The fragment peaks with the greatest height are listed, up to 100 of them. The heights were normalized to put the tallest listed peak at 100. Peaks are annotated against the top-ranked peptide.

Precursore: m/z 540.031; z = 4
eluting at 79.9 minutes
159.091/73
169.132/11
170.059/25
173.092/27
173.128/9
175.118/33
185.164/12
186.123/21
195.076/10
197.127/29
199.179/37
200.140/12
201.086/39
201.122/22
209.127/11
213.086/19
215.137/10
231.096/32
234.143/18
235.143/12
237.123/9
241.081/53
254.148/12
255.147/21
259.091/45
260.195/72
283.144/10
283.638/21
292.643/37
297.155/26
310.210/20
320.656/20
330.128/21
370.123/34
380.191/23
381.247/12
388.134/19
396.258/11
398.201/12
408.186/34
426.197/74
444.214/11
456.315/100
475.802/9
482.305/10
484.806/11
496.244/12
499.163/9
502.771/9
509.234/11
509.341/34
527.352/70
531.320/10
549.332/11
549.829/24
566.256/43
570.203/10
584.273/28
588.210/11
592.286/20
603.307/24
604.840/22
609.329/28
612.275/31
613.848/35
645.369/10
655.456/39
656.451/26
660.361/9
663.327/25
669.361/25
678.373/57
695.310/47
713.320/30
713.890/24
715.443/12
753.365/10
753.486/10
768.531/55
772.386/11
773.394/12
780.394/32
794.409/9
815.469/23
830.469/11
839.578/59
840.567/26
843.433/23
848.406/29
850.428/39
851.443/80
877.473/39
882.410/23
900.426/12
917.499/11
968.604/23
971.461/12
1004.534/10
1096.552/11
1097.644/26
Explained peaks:
  260.195 y2 +IK
  456.315 y4 +PV
  527.352 y5 +A
  655.456 y6 +K
  768.531 y7 +L
  839.578 y8 +A
  968.604 y9 +E
  484.806 y9(2+)
  1097.644 y10 +E
  549.332 y10(2+)
  613.848 y11(2+) +E
  678.373 y12(2+) +E
  713.890 y13(2+) +A
  444.214 b4
  475.802 y9-H2O(2+)
  604.840 y11-H2O(2+)
  669.361 y12-H2O(2+)
  297.155 b3-H2O
  426.197 b4-H2O
  612.275 b5-H2O
  713.320 b6-H2O
  310.210 internal PVI
  330.128 internal AEE
  370.123 internal EEE-H2O
  381.247 internal APVI
  388.134 internal EEE
  396.258 internal KAPV
  159.091 imm W
Peptide candidates:
* EGKEWTAEEEEALKAPVIK 99%
Mods: none | Molecular formula: C96H153N23O33 | Calculated mass: 2156.1001 Da | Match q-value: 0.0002 | Precursor neutral mass: 2156.095 Da

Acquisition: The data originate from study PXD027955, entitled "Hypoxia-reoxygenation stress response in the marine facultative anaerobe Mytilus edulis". Derived from Mytilus edulis. The peptides come from proteins digested with trypsin. The experiment used Q Exactive as its mass spectrometer.